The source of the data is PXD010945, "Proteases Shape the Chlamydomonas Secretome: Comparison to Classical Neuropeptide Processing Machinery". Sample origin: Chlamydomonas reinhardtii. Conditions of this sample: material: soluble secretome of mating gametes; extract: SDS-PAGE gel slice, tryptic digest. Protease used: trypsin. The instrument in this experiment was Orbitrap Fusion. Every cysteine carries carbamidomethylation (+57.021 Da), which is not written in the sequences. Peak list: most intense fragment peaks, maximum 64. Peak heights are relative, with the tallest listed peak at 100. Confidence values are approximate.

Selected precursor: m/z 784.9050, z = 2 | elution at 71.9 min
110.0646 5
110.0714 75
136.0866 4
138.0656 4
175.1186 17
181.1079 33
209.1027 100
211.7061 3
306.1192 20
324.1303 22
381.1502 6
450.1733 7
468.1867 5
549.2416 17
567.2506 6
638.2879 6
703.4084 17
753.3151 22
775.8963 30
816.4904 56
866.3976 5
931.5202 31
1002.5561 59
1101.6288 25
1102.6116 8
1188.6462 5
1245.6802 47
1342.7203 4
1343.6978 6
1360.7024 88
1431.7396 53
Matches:
1. HADGSVADLGTTGVLR (confident, 99%)
Modified residues: none | Chemical formula: C65H109N21O24 | Precursor error: +0.0 ppm | Backbone bonds with an ion: 10 of 15 | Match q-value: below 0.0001 | From protein: Uncharacterized protein (CHLRE_04g213250v5, A0A2K3DTW7) | Residues: 7-22 | Neutral mass: 1567.795 Da | Stretches of unproven order: G10-L15
Annotation: 110.0714: immonium H; 175.1186: y1; 181.1079: a2; 209.1027: b2; 306.1192: b3-18; 324.1303: b3; 381.1502: b4; 450.1733: b5-18; 468.1867: b5; 549.2416: b6-18; 567.2506: b6; 638.2879: b7; 703.4084: y7; 753.3151: b8; 775.8963: prec-18^2; 816.4904: y8; 866.3976: b9; 931.5202: y9; 1002.5561: y10; 1101.6288: y11; 1188.6462: y12; 1245.6802: y13; 1360.7024: y14; 1431.7396: y15